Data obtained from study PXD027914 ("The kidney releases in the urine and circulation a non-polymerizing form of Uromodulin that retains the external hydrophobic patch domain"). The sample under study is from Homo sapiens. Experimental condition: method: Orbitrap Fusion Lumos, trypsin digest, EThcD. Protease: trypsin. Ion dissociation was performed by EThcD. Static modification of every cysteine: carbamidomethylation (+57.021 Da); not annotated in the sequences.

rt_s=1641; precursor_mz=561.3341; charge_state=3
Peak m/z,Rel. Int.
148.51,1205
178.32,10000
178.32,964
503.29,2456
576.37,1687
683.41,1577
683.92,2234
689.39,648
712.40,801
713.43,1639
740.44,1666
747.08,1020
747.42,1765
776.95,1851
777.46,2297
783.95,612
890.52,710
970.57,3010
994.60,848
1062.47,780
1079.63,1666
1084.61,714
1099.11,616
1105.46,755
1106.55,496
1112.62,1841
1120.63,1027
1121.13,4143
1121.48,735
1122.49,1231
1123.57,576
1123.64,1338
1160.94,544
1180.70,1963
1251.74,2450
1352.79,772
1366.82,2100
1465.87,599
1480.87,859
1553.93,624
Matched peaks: 970.57: z9, 503.29: c5, 1251.74: c12, 777.46: c15++ M+1, 683.92: z13++ M+1, 1366.82: z13+H, 1180.70: z11, 776.95: c15++, 576.37: y5, 740.44: z14++, 713.43: c7, 683.41: z13++, 1123.64: c11, 1480.87: z14+H, 994.60: c10, 1352.79: c13, 689.39: z6, 783.95: z15++, 1465.87: c14
Proposed peptides:
1. VSNKGLPAPIEKTISK [0.99]
Modifications: none
Elemental formula: C75H132N20O23
Mass error: +1.8 ppm
Backbone bonds with an ion: 11 of 15
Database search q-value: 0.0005
Protein: Immunoglobulin heavy constant gamma 2 (IGHG2, P01859)
Stretches of unproven order: K4-G5, L6-P7, A8-I10